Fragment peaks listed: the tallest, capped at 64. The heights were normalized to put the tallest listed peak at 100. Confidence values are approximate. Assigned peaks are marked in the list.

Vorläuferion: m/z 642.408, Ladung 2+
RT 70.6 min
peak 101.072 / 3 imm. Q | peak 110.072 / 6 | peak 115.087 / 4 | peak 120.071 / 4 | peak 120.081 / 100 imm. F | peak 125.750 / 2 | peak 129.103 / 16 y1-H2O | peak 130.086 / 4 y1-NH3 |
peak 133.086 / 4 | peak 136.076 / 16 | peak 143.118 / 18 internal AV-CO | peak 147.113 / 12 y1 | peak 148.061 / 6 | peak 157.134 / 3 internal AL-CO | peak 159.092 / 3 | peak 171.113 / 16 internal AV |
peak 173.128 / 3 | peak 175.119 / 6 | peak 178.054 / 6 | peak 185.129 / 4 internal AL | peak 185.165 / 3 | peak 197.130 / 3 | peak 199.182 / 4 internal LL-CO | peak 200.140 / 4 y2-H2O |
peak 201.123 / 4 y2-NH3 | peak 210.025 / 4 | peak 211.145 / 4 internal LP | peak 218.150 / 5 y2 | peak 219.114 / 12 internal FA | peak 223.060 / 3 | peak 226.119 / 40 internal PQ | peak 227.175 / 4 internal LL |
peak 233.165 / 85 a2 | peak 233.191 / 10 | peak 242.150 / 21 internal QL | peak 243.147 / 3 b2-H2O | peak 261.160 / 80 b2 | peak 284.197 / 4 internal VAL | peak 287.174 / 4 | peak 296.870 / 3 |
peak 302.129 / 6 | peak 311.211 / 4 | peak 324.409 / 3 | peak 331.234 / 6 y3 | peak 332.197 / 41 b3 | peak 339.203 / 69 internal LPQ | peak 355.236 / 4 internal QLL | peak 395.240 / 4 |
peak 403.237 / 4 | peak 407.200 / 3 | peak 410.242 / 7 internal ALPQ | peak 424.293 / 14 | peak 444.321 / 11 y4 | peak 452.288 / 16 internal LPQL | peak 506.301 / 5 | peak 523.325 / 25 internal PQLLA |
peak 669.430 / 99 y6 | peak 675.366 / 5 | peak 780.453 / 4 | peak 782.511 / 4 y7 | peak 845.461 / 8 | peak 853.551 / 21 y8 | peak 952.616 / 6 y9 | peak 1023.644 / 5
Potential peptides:
* LFAVALPQLLAK - secure
Share of listed intensity explained: 83%
Backbone bonds with an ion: 9 of 11
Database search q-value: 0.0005
Protein match: Cohesin subunit SA-2 (Stag2, O35638)
Measured neutral mass: 1282.801 Da
Residues the ladder does not order: L1-F2, P7-Q8

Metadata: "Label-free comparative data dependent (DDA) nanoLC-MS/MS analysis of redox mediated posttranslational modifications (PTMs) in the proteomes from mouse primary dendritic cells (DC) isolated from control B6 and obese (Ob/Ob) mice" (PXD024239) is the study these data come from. Species sampled: Mus musculus. The study asks whether obesity and type 2 diabetes-like metabolic conditions increase glycation, glycoxidation and carbonylation of proteins in antigen presenting cells. Dendritic cells were isolated from leptin-deficient Ob/Ob mice and age-matched C57BL/6 controls in biological triplicates, and label-free bottom-up proteomics mapped redox-mediated post-translational modifications. Splenic dendritic cells (Flt3-L expanded) lysed; reduced (TCEP), alkylated (iodoacetamide), digested with Lys-C, trypsin and Glu-C; C18 desalted. Easy nLC 1000, 120 min gradient, Q Exactive HF positive DDA top15 HCD; technical duplicates. Enzyme used for proteolysis: trypsin. Which instrument? Q Exactive HF.